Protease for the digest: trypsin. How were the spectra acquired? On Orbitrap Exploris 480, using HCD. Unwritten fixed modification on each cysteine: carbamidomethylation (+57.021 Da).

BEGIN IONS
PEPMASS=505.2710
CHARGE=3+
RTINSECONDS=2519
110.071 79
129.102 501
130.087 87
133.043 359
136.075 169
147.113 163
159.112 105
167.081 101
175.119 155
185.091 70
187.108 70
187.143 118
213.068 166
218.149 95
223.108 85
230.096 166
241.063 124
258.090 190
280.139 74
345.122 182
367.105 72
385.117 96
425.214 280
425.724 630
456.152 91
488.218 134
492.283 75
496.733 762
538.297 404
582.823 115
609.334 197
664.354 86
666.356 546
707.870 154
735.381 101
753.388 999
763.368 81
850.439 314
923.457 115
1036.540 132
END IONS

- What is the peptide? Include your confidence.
  VSYKLYNQQTAAK
Posterior probability: 0.99

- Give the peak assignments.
  129.102	y1-18
130.087	y1-17
136.075	imm. Y
147.113	y1
159.112	a2
187.108	b2
218.149	y2
425.724	b7-18^2
492.283	int(SYKL)
582.823	y10^2
664.354	y11^2
707.870	y12^2
850.439	b7-18
923.457	y8
1036.540	y9
Probably mixed in: CPSGALSYR (2+, m/z 505.74): y1 175.119, b2 258.090, b3 345.122, y3 425.214, y4 538.297, y5 609.334, y6 666.356, y7 753.388